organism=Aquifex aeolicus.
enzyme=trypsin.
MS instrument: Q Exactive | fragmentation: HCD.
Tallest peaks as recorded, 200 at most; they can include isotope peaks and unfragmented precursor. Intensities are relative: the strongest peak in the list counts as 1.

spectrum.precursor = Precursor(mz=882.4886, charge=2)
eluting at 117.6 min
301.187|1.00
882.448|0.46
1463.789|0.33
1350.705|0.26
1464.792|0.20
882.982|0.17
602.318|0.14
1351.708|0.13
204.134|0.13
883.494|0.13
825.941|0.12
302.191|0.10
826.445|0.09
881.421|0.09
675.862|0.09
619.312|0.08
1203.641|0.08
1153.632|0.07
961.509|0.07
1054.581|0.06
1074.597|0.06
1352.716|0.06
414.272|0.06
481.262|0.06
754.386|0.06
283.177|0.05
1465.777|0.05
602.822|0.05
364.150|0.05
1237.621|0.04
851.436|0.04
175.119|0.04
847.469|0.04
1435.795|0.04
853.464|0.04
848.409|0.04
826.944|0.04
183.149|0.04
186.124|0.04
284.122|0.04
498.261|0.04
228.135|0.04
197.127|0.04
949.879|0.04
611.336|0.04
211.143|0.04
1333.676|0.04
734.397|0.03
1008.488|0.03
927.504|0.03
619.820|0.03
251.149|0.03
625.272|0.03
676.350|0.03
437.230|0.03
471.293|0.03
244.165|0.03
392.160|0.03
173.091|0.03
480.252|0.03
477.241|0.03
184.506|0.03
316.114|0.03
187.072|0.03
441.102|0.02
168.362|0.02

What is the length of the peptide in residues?
16 residues long.

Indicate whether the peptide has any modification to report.
No, none to report.

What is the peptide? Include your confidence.
IPEGTIVHNIEFIPGK - confident

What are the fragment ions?
301.187 = y3 | 1463.789 = b13 | 1350.705 = b12 | 1464.792 = b13 isotope | 602.318 = b11^2+ | 1351.708 = b12 isotope | 204.134 = y2 | 825.941 = y15^2+ | 302.191 = y3 isotope | 826.445 = y15^2+ isotope | 675.862 = b12^2+ | 1203.641 = b11 | 1153.632 = y10 | 961.509 = b9 | 1054.581 = y9 | 1074.597 = b10 | 1352.716 = b12 2nd isotope | 414.272 = y4 | 481.262 = b9^2+ | 283.177 = y3-H2O | 602.822 = b11^2+ isotope | 847.469 = b8 | 1435.795 = a13 | 826.944 = y15^2+ 2nd isotope | 183.149 = a2 | 186.124 = y2-H2O | 284.122 = internal-PEG | 498.261 = b5 | 228.135 = internal-NI | 611.336 = b6 | 211.143 = b2 | 1333.676 = b12-NH3 | 480.252 = b5-H2O | 187.072 = internal-EG